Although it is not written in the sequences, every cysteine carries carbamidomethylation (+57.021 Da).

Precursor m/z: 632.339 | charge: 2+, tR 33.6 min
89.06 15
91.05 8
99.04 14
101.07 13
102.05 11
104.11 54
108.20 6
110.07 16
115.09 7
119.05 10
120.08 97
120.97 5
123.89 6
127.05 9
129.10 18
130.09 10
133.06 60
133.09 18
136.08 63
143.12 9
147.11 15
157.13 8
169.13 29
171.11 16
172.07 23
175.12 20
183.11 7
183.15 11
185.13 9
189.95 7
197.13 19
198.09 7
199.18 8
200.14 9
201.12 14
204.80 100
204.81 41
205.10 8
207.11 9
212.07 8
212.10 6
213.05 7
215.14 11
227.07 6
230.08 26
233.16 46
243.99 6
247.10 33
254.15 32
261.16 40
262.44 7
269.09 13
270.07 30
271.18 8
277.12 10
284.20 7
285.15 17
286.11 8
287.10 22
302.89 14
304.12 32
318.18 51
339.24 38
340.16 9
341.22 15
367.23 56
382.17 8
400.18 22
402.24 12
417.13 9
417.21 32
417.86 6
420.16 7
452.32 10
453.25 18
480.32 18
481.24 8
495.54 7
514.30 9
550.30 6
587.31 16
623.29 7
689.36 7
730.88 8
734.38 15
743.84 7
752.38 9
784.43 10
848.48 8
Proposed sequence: IFGYPVGIIGNN - 99%
Backbone bonds with an ion: 9 of 11
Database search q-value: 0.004
Peptide ends: one end was not made by the enzyme
Order taken from the database: I1-F2, P5-V6
What each peak is:
  120.08 F immonium
  133.06 y1
  136.08 Y immonium
  230.08 y2-NH3
  233.16 a2
  247.10 y2
  254.15 int(PVG)
  261.16 b2
  284.20 int(GII)
  285.15 int(IGN)
  286.11 y3-H2O
  287.10 y3-NH3
  304.12 y3
  318.18 b3
  341.22 int(GIIG)
  367.23 int(PVGI)
  400.18 y4-NH3
  417.21 y4
  453.25 a4
  480.32 int(PVGII)
  481.24 b4
  587.31 y6
  734.38 b7

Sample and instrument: Sample species: Mus musculus. Experimental condition: genotype: wild type; treatment: anti-MCCA antibody pull-down. Digest: trypsin. Acquisition details: instrument Q Exactive, fragmentation HCD.